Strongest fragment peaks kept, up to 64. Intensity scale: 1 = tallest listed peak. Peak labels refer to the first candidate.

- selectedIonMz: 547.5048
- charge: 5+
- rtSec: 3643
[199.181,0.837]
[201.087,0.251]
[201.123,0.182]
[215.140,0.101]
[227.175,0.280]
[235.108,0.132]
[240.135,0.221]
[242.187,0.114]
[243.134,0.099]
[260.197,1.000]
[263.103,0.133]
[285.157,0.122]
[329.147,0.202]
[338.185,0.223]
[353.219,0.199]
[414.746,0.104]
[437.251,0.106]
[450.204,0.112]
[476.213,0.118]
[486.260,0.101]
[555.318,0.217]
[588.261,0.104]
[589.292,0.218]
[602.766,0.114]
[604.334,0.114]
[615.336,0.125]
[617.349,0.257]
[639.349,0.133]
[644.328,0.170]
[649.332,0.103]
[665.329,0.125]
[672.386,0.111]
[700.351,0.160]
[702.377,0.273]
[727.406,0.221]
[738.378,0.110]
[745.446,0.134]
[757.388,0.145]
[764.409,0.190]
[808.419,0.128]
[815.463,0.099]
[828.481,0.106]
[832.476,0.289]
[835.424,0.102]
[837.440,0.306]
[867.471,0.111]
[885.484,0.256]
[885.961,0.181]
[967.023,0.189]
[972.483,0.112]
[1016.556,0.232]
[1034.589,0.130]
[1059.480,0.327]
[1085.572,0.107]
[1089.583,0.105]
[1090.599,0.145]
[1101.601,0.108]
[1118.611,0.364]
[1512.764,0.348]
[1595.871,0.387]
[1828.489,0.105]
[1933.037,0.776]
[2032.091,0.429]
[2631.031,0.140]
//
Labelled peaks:
ion	m/z
y2	260.197
y5	617.349
y6	745.446
y7	832.476
y10	1118.611
y14	1595.871
y17	1933.037
y17²⁺	967.023
y18	2032.091
y18²⁺	1016.556
b2	227.175
b5	555.318
b6	702.377
y2-H2O	242.187
y4-H2O	486.260
y7-NH3	815.463
y10-NH3	1101.601
a2	199.181
int(AE)	201.087
int(SI)	201.123
int(LT)	215.140
int(IE)	243.134
int(AEQ)	329.147
int(VSIH)	437.251
int(AEQF)	476.213
Peptide matches:
  IIAEQFVSIHHNLLTNASKIEDIK (prob. 0.90)
Calculated monoisotopic mass: 2732.4861 Da
Explained intensity: 54%
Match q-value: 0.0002
Organism: Candida albicans

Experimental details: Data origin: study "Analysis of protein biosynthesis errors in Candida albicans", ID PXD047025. The sample derives from Candida albicans. Sample details: strain: T0; genotype: wild type; material: cells; medium: YPD; time: exponential phase (OD 1.0-1.5). Protease used: trypsin. Instrument: Q Exactive.